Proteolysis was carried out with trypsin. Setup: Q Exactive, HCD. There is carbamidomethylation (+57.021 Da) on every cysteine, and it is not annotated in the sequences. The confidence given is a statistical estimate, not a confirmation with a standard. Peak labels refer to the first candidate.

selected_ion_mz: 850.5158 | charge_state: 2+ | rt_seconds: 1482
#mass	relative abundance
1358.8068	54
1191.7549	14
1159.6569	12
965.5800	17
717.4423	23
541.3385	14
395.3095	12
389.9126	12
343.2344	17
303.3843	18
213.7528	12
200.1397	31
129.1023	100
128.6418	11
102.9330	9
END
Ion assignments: {"y3 +PVK": 343.2344, "y5 +PT": 541.3385, "y9": 965.5800, "y13": 1358.8068, "y1-H2O": 129.1023, "b8-H2O": 717.4423}
What it could be:
#1 AAAKPAPKPQAKPTPVK - 90%
PTMs: none; Molecular formula: C78H134N22O20; Intensity explained: 63%; Cleavages seen: 4 of 16; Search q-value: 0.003; Neutral mass: 1699.017 Da